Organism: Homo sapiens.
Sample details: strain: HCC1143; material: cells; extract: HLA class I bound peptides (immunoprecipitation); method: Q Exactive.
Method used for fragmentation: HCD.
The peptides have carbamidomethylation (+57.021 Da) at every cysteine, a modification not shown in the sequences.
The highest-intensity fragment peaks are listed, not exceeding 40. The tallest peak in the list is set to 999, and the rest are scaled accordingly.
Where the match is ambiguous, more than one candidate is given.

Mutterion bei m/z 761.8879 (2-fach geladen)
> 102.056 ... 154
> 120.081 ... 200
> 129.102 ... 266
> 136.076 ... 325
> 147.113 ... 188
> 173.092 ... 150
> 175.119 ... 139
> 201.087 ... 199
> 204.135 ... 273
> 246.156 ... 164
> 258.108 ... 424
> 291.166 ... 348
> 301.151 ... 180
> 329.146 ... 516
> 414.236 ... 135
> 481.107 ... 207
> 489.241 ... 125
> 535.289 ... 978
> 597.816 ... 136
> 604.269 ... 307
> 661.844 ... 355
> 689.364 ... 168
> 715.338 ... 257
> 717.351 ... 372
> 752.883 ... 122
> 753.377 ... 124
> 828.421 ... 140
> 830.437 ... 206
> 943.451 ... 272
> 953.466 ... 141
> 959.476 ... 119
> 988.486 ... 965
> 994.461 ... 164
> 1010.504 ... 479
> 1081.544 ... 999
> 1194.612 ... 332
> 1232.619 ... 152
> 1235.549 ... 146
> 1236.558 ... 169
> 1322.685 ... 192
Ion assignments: 102.056 imm E, 120.081 imm F, 129.102 y1-H2O, 147.113 y1, 173.092 a2, 201.087 b2, 204.135 y2, 258.108 b3, 291.166 y3, 301.151 a4, 329.146 b4, 535.289 y5, 597.816 y11²⁺, 661.844 y13²⁺, 689.364 a8, 717.351 b8, 752.883 p-H2O²⁺, 753.377 p-NH3²⁺, 988.486 b10, 1010.504 y9, 1081.544 y10, 1194.612 y11, 1232.619 b12, 1322.685 y13
Rank 1: AEGAIAGFRDPFSGK
ID confidence: 99%
Calculated mass: 1521.7576 Da
Matched intensity: 73%
Protein match: Epiplakin (EPPK1, P58107)
Location: 1004-1018
Observed mass: 1521.761 Da
Residues the ladder does not order: A1-E2, G7-F8, R9-D10, P11-F12